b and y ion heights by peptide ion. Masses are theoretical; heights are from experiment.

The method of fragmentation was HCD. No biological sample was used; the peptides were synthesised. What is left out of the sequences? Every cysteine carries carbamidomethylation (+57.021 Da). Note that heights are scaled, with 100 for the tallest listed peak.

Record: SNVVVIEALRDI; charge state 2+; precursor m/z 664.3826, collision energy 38
132.102	1	y1
202.082	100	b2
247.129	1	y2
301.151	57	b3
400.219	15	b4
403.230	7	y3
499.287	5	b5
516.314	5	y4
587.351	17	y5
716.394	23	y6
829.478	33	y7
928.546	42	y8
1027.615	27	y9
1126.683	5	y10

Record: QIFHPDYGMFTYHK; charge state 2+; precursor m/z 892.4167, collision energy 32
147.113	6	y1
242.150	21	b2
284.172	30	y2
389.218	13	b3
447.235	11	y3
526.277	15	b4
548.283	14	y4
629.782	3	y10++
695.351	7	y5
698.311	15	y11++
738.357	2	b6
771.845	3	y12++
819.364	3	b13++
828.387	3	y13++
883.413	46	y7
1046.476	17	y8
1089.482	2	b9
1161.503	3	y9
1258.556	100	y10
1395.615	8	y11
1500.662	3	b12
1542.683	3	y12

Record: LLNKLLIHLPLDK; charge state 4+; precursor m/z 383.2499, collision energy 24
147.113	10	y1
227.175	11	b2
236.642	23	y4++
262.140	17	y2
293.184	3	y5++
315.880	4	b8+++
341.218	2	b3
361.713	23	y6++
375.224	8	y3
418.255	13	y7++
435.275	48	y11+++
461.962	2	b12+++
469.313	7	b4
472.277	85	y4
472.969	100	y12+++
473.316	94	b8++
474.797	17	y8++
529.858	4	b9++
531.340	17	y9++
578.384	3	b10++
582.397	12	b5
585.361	19	y5
595.387	20	y10++
652.408	13	y11++
695.481	8	b6
722.420	12	y6
808.565	14	b7
835.504	5	y7
945.624	3	b8
948.588	3	y8
1061.672	2	y9

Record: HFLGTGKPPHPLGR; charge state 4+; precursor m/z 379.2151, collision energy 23
175.119	2	y1
221.642	100	y4++
232.140	8	y2
258.485	4	y7+++
285.135	19	b2
290.172	9	y5++
320.191	2	y9+++
338.698	5	y6++
345.224	16	y3
353.873	2	y10+++
358.194	15	b10+++
371.206	1	b7++
372.881	2	y11+++
387.224	72	y7++
398.219	6	b3
410.575	2	y12+++
419.732	8	b8++
442.277	48	y4
451.272	2	y8++
455.240	8	b4
459.598	3	y13+++
468.259	19	b9++
479.783	7	y9++
530.307	2	y10++
536.788	41	b10++
556.288	4	b5
558.817	7	y11++
579.336	3	y5
585.314	1	b11++
613.309	8	b6
676.389	4	y6
741.404	2	b7
773.442	3	y7
935.510	2	b9

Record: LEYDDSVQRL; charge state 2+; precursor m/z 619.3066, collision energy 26
243.134	75	b2
288.203	9	y2
406.197	5	b3
416.262	15	y3
498.243	16	y8++
515.330	8	y4
521.224	4	b4
553.759	5	b9++
562.765	2	y9++
602.362	19	y5
636.251	2	b5
717.389	24	y6
723.283	1	b6
832.416	34	y7
995.479	100	y8
1106.511	3	b9
1124.522	13	y9

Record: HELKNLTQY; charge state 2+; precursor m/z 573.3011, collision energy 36
182.081	38	y1
267.109	100	b2
310.140	17	y2
311.669	15	b5++
380.193	41	b3
418.735	13	b7++
622.331	19	b5
735.415	35	b6